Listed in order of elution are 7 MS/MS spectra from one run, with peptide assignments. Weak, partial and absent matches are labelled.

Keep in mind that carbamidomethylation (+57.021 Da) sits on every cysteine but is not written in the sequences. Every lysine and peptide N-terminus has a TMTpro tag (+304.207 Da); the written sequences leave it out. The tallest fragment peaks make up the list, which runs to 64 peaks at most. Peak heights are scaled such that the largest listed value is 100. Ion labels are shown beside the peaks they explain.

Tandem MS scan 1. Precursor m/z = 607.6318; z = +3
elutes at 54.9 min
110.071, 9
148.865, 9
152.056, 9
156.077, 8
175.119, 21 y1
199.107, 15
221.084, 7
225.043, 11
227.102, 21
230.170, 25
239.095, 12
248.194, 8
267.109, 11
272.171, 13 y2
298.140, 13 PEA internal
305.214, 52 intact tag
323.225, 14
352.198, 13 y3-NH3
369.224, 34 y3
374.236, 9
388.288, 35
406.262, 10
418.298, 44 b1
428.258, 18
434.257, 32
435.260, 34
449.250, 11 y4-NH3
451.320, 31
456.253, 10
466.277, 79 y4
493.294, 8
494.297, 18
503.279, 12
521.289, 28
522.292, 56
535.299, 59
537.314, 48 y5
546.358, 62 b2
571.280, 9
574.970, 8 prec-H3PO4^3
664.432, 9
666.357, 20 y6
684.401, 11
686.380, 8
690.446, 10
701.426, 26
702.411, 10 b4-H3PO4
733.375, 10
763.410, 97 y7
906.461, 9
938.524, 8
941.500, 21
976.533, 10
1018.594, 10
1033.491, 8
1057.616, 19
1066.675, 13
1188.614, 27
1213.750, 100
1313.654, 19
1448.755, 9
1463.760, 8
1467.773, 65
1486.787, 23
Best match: LQSS(+79.97)Q(+0.98)EPEAPPPR, 35%; alternatively LQS(+79.97)SQEPEAPPPR selected as M+1, 35%; alternatively LQSS(+79.97)QEPEAPPPR selected as M+1, 20%

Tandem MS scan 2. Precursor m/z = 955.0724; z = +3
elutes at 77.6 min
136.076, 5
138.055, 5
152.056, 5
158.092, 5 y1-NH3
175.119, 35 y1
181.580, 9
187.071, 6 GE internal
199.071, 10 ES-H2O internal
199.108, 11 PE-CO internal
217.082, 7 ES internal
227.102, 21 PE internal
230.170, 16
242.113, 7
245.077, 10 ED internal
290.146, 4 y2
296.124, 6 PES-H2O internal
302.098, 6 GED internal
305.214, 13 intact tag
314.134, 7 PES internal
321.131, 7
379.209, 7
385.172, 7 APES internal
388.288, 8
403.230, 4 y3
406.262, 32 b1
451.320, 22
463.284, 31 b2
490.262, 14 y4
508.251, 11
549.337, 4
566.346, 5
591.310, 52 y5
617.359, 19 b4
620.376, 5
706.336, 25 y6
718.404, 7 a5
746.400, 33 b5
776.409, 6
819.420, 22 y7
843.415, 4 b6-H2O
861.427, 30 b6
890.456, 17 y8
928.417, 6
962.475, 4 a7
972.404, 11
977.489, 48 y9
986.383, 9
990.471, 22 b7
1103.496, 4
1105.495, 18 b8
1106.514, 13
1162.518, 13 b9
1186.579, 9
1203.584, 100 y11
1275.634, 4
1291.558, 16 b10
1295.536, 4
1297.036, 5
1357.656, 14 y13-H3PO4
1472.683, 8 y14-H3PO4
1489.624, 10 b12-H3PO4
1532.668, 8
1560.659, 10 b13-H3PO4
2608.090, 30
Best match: TGPGEDEDGEDT(+79.97)APESALDTSLDR selected as M+2, 90%
Explained intensity: 76% | Bonds covered: 19 of 23 | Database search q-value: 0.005 | Order not fixed by the main ion series: P3-G4, D11-A13, P14-E15

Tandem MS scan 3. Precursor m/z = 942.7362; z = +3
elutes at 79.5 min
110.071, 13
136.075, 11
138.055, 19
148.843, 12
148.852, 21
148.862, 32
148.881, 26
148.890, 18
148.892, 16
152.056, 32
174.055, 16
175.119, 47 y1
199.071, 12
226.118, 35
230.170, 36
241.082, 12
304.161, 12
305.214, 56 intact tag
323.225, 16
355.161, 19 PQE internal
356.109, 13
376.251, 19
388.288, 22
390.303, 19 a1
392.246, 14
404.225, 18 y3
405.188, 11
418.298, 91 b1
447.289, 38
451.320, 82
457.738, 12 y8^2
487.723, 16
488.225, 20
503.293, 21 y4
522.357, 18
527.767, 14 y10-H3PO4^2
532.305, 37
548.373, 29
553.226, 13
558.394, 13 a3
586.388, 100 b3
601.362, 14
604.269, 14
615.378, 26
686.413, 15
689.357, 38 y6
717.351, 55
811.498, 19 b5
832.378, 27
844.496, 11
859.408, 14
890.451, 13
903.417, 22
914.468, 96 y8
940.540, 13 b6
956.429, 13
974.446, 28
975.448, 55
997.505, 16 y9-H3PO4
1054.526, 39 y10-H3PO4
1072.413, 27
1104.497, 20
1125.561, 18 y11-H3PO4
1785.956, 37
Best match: LPAPQEDT(+79.97)AS(+79.97)EAGT(+79.97)PQGEVQTR, 95%
Explained intensity: 38% | Bonds covered: 9 of 21 | Order not fixed by the main ion series: P2-A3, P4-Q5, D7-T14, P15-Q16, G17-E18, Q20-T21

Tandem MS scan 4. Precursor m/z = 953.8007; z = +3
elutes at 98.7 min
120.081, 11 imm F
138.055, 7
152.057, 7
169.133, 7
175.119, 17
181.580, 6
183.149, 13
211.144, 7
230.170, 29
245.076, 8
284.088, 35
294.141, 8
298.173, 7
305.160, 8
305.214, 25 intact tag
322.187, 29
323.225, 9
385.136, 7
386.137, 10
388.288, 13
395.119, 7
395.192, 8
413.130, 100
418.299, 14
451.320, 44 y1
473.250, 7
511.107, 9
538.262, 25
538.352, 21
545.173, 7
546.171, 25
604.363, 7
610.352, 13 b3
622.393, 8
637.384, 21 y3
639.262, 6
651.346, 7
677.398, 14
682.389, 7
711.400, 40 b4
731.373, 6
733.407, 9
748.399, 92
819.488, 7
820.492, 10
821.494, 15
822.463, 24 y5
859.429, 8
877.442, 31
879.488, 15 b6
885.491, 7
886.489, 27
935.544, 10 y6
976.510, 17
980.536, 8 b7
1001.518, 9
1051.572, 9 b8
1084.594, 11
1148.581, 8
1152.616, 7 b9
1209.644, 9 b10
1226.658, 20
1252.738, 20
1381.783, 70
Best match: SAFTPATATGSS(+79.97)PS(+79.97)PVLGQGEK selected as M+1, 65%; alternatively SAFTPATATGS(+79.97)S(+79.97)PSPVLGQGEK selected as M+1, 20%; alternatively SAFTPATATGS(+79.97)SPS(+79.97)PVLGQGEK selected as M+1, 15%

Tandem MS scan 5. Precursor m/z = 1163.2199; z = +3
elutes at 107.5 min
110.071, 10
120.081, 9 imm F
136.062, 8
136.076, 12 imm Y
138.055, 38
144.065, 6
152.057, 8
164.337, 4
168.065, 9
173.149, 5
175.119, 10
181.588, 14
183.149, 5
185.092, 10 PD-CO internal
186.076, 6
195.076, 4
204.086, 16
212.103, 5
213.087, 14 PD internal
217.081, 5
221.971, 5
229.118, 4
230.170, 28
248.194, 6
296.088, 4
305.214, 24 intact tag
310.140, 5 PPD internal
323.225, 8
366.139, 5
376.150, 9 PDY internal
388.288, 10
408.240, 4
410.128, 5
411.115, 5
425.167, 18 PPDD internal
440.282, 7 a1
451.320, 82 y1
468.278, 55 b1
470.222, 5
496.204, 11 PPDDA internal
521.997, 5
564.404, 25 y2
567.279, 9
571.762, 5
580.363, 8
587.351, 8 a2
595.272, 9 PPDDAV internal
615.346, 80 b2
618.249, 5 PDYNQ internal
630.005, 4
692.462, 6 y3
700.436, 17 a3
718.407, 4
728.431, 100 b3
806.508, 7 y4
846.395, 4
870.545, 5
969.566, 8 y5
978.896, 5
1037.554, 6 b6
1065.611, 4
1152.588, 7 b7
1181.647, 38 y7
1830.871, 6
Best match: YFLPPDDAVQS(+79.97)DDDSGTVPDYNQLK, 40%; alternatively YFLPPDDAVQSDDDS(+79.97)GTVPDYNQLK, 35%; alternatively YFLPPDDAVQSDDDSGT(+79.97)VPDYNQLK, 15%

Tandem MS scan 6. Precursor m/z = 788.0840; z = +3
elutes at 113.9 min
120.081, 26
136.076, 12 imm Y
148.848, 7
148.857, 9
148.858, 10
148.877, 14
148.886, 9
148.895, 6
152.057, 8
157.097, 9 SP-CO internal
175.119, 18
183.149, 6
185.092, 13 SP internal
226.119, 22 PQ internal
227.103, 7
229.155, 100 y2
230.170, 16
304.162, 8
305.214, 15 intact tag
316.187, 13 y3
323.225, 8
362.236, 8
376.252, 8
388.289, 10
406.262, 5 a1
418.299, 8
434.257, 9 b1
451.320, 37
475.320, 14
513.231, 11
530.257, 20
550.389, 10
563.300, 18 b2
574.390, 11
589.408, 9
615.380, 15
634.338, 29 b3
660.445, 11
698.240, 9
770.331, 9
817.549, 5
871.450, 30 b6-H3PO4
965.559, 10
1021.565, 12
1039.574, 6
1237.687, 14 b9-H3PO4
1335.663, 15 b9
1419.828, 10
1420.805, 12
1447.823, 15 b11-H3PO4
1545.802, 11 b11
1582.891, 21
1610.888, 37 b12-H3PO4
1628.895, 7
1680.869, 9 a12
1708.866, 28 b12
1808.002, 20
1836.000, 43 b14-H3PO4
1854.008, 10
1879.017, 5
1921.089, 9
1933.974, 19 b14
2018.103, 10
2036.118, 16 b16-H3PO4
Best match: EEAPAS(+79.97)PLRPLYPQISPL, 99%
Explained intensity: 50% | Bonds covered: 9 of 17 | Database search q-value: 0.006 | Peptide ends: one end was not made by the enzyme | Order not fixed by the main ion series: P4-R9, P10-L11, P13-Q14, P17-L18

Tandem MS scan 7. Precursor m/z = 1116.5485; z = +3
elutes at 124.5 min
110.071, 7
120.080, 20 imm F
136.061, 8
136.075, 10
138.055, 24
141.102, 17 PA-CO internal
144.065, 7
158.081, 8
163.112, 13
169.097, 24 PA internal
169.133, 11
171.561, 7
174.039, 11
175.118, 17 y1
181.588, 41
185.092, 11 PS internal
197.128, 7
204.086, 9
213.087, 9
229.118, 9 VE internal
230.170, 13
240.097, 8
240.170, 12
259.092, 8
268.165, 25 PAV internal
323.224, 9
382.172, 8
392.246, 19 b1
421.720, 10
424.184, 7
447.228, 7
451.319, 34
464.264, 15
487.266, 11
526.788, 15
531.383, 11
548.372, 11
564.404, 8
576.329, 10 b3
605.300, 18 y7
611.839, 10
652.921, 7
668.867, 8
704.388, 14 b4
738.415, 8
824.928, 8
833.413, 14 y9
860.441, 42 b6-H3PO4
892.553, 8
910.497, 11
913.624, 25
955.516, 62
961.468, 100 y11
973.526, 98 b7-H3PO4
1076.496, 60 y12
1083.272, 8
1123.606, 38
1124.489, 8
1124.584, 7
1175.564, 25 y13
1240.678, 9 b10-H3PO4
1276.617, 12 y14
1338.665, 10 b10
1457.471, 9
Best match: SPSQS(+79.97)SLPAVVVETFSATVN(+0.98)GAVEGSAGTGR, 90%
Explained intensity: 49% | Bonds covered: 11 of 30 | Order not fixed by the main ion series: P2-S3, S5-V10, V11-A17, G21-A22, V23-E24, G25-G30

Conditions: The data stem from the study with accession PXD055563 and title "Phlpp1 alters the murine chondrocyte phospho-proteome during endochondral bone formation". The sample was obtained from Mus musculus. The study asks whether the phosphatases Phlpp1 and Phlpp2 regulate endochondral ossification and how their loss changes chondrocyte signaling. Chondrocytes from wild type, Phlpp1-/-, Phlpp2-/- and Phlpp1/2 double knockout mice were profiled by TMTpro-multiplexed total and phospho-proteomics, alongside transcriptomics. Experimental condition: material: chondrocytes; extract: phosphopeptide enriched (Fe-NTA); fraction: 09. The protease used was trypsin. The spectra were recorded on Orbitrap Fusion Lumos.